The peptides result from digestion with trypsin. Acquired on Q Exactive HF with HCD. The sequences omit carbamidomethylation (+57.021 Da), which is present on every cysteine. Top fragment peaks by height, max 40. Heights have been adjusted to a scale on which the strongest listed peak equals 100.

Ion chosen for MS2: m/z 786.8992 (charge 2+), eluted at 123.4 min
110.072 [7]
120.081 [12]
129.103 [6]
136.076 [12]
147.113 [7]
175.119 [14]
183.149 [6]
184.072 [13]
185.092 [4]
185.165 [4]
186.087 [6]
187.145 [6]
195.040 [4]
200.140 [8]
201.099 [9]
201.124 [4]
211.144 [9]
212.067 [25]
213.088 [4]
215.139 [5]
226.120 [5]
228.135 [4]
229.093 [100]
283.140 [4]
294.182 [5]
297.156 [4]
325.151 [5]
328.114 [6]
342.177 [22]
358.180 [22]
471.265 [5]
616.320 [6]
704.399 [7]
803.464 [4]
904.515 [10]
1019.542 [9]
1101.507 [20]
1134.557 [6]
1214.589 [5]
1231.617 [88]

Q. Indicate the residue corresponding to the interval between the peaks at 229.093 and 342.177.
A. Delta = 113.084; match: leucine or isoleucine (L/I) (residue mass 113.084).

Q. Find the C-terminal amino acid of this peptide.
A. It is arginine (R).

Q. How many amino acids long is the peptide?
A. Residue count: 14.

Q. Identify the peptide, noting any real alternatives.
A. NNIPDDTVSSLLER (confidence 99%)

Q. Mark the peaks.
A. 229.093 = b2, 1231.617 = y11, 212.067 = b2-NH3, 342.177 = b3, 175.119 = y1, 904.515 = y8, 201.099 = a2, 1019.542 = y9, 211.144 = internal-IP, 200.140 = internal-NI-CO, 704.399 = y6, 183.149 = internal-IP-CO, 616.320 = y11(2+), 1134.557 = y10, 328.114 = internal-PDD, 325.151 = b3-NH3, 1214.589 = y11-NH3, 228.135 = internal-NI, 213.088 = internal-PD, 185.092 = internal-PD-CO, 803.464 = y7, 201.124 = internal-TV

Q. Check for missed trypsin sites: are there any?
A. None present.

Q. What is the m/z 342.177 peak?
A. The peak at m/z 342.177 belongs to b3, i.e. the first 3 residues (NNI), charge 1+.

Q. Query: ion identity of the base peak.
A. m/z 229.093 represents b2, namely the first 2 residues (NN), charge 1+.

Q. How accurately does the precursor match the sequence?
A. Computed m/z 786.8968, giving +3.0 ppm error.